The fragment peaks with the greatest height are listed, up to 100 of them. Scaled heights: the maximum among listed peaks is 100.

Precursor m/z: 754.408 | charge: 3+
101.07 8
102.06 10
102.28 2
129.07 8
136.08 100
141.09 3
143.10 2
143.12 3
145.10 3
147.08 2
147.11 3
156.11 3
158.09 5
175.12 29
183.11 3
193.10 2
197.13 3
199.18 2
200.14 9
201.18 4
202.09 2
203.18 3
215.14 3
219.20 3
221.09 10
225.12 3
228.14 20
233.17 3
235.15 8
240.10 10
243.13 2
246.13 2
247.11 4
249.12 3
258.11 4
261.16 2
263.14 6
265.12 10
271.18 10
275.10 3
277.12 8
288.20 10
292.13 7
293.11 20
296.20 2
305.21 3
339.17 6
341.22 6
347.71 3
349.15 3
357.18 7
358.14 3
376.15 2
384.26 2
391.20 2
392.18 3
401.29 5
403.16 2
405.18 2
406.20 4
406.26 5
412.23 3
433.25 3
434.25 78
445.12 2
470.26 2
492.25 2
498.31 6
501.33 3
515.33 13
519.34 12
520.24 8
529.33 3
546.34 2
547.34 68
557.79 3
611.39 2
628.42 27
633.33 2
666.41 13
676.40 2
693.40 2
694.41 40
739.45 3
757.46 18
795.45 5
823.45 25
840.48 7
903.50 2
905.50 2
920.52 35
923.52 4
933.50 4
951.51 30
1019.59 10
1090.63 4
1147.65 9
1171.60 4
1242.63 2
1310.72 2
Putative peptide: (+304.21)-ELFEQYGAVYEINILR - 99%
Mods: an iTRAQ 8-plex tag on the N-terminus; Formula: C98[13C]7H161N24[15N]O30; Theoretical neutral mass: 2260.2046 Da; Matched intensity: 90%; Bond coverage: 15 of 15; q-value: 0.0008; Neutral mass: 2260.202 Da
Matched peaks:
175.12,y1 +R
288.20,y2 +L
401.29,y3 +I
515.33,y4 +N
628.42,y5 +I
757.46,y6 +E
920.52,y7 +Y
1019.59,y8 +V
1090.63,y9 +A
1147.65,y10 +G
1310.72,y11 +Y
434.25,b1 +(+304.21)-E
547.34,b2 +L
694.41,b3 +F
823.45,b4 +E
951.51,b5 +Q
1171.60,b7 +YG
1242.63,b8 +A
158.09,y1-17
271.18,y2-17
384.26,y3-17
498.31,y4-17
611.39,y5-17
739.45,y6-18
903.50,y7-17
529.33,b2-18
676.40,b3-18
933.50,b5-18
406.26,a1
519.34,a2
666.41,a3
795.45,a4
923.52,a5
129.07,internal GA
193.10,internal YG-28
200.14,internal IN-28
215.14,internal EI-28
221.09,internal YG
225.12,internal EI-18
228.14,internal IN
233.17,internal LF-28
235.15,internal VY-28
240.10,internal EQ-18
243.13,internal EI
249.12,internal FE-28
258.11,internal EQ
261.16,internal LF
263.14,internal VY
265.12,internal YE-28
275.10,internal YE-18
277.12,internal FE
292.13,internal QY
293.11,internal YE
339.17,internal EIN-18
341.22,internal INI
349.15,internal QYG
357.18,internal EIN
391.20,internal YGAV
392.18,internal VYE
405.18,internal FEQ
406.20,internal YEI
470.26,internal EINI
520.24,internal YEIN
101.07,imm Q
102.06,imm E
136.08,imm Y
305.21,intact tag

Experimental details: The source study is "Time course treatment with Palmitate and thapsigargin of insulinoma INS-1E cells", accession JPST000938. Taxon: Rattus rattus. Proteins were subjected to digestion with trypsin. These are HCD spectra acquired on LTQ Orbitrap Velos.